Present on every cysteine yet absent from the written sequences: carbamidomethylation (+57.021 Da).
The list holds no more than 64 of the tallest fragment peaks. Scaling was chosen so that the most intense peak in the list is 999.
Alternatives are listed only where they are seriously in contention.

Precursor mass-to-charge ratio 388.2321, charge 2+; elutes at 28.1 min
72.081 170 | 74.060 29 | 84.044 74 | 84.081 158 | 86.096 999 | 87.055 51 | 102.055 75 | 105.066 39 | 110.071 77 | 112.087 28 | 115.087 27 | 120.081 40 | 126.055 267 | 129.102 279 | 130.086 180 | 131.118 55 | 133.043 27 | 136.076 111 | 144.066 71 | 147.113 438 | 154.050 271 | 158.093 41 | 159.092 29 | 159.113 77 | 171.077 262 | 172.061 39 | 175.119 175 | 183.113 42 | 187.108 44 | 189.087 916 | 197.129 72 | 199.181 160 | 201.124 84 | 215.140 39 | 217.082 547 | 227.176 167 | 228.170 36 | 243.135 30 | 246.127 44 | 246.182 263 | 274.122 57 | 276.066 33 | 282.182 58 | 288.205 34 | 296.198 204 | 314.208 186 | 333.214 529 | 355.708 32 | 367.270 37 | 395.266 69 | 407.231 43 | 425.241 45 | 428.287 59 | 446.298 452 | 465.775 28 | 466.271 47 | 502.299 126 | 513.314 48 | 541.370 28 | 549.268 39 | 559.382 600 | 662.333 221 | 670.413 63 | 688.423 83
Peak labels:
- y1, 147.113
- y2, 246.182
- y3, 333.214
- y4, 446.298
- y5, 559.382
- y6, 688.423
- b2, 217.082
- y1-H2O, 129.102
- y1-NH3, 130.086
- y2-H2O, 228.170
- y4-H2O, 428.287
- y4-NH3++, 215.140
- y5-H2O, 541.370
- y6-H2O, 670.413
- b4-H2O, 425.241
- a2, 189.087
- internal-SV-CO, 159.113
- internal-LS-H2O, 183.113
- internal-SV, 187.108
- internal-IL-CO, 199.181
- internal-LS, 201.124
- internal-IL, 227.176
- internal-EI, 243.135
- internal-ILS-H2O, 296.198
- internal-ILS, 314.208
- immonium V, 72.081
- immonium E-H2O, 84.044
- immonium K-NH3, 84.081
- immonium L/I, 86.096
- immonium E, 102.055
Best match: SEILSVK
P(correct): 0.99
Modified residues: none | Theoretical neutral mass: 774.4487 Da | Backbone bonds with an ion: 6 of 6 | Source protein: Eukaryotic translation initiation factor 3 subunit L (TGME49_273460, A0A125YVE4) | Residues: 513-519

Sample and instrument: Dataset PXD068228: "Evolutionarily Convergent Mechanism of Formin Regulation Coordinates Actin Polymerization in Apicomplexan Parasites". The analysed material came from Toxoplasma gondii ME49. Experimental condition: strain: ME49; extract: in-gel tryptic digest. Peptides were produced with trypsin as the protease. Spectra were acquired on Orbitrap Eclipse.